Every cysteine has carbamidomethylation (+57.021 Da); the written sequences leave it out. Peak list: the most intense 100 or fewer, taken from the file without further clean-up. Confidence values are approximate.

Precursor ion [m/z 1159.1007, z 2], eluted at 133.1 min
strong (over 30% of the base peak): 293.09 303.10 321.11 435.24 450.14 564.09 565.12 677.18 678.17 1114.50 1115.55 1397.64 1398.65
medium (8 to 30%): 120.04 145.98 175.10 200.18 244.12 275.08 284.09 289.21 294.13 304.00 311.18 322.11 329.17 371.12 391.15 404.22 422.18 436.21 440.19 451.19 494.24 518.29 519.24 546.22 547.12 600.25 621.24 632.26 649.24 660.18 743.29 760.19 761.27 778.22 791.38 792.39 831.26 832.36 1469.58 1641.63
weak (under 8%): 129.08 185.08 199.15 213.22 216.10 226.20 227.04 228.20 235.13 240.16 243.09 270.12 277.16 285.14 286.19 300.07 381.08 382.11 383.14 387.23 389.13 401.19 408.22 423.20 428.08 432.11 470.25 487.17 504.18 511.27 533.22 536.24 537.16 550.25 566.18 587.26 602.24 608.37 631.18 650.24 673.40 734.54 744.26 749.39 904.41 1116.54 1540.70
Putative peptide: (+42.01)-MFENITAAPADPILGLADLFR (very strong)
Mods: acetylation on the N-terminus | Elemental formula: C106H165N25O31S | Theoretical neutral mass: 2316.1824 Da | Intensity explained: 49% | Bond coverage: 14 of 20 | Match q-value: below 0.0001 | Residues whose order the peaks leave open: M1-F2, P9-D11, P12-I13, G15-L16
Identified fragments:
* 175.10 = y1
* 322.11 = y2
* 435.24 = y3
* 550.25 = y4
* 621.24 = y5
* 791.38 = y7
* 904.41 = y8
* 1114.50 = y10
* 1397.64 = y13
* 321.11 = b2
* 450.14 = b3
* 564.09 = b4
* 677.18 = b5
* 778.22 = b6
* 533.22 = y4-NH3
* 303.10 = b2-H2O
* 432.11 = b3-H2O
* 546.22 = b4-H2O
* 547.12 = b4-NH3
* 660.18 = b5-NH3
* 760.19 = b6-H2O
* 831.26 = b7-H2O
* 145.98 = a1
* 293.09 = a2
* 422.18 = a3
* 536.24 = a4
* 649.24 = a5
* 120.04 = immonium F
* 436.21 = y3 13C
* 451.19 = b3 13C
* 792.39 = y7 13C

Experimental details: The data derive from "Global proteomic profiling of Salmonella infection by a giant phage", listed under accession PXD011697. Sample species: Salmonella phage SPN3US. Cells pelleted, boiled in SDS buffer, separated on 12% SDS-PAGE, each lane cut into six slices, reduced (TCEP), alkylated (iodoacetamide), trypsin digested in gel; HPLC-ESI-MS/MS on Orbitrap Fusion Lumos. The digest was prepared with trypsin. Spectra from Orbitrap Fusion Lumos. Expect fragment mass errors of up to 0.5 m/z.